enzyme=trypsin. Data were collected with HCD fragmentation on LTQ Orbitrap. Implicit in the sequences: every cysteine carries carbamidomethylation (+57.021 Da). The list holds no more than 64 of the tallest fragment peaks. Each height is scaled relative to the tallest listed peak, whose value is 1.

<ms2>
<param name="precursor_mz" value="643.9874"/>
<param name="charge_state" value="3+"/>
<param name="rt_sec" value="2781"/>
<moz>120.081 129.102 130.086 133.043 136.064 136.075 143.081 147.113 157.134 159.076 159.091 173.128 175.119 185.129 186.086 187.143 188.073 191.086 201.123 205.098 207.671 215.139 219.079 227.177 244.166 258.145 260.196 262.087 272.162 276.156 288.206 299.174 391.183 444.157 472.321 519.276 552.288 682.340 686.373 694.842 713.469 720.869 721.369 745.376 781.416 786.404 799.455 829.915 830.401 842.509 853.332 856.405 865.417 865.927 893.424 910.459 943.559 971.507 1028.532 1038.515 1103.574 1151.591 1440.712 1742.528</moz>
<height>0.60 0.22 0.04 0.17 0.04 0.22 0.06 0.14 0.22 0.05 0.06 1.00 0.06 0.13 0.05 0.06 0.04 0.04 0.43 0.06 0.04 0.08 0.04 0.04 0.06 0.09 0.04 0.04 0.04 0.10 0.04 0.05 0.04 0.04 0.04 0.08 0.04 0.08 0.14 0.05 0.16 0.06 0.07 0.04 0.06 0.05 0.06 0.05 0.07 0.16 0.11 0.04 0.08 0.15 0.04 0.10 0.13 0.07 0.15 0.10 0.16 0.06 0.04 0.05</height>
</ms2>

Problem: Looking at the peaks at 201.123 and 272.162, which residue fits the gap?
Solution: A residue mass of 71.037, that of alanine (A), matches the observed gap of 71.039.

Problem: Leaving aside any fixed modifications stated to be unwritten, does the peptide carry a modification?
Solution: None to report.

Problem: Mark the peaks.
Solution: 147.113 = y1, 276.156 = y2, 391.183 = y3, 519.276 = y4, 682.340 = y5, 781.416 = y6, 910.459 = y7, 1038.515 = y8, 1151.591 = y9, 1440.712 = y12, 720.869 = y12²⁺, 829.915 = y14²⁺, 865.417 = y15²⁺, 201.123 = b2, 272.162 = b3, 129.102 = y1-H2O, 130.086 = y1-NH3, 258.145 = y2-H2O, 893.424 = y7-NH3, 856.405 = y15-H2O²⁺, 173.128 = a2, 244.166 = a3, 157.134 = internal LA-CO, 159.076 = internal AS, 185.129 = internal LA, 187.143 = internal TL-CO, 191.086 = internal SM-CO, 215.139 = internal TL, 219.079 = internal SM, 136.075 = imm Y, 721.369 = y12²⁺ M+1

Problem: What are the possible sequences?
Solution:
  SLASMSTTLQEVYKDEK - secure

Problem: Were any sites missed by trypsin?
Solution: Missed cleavage count: 1; located after K14.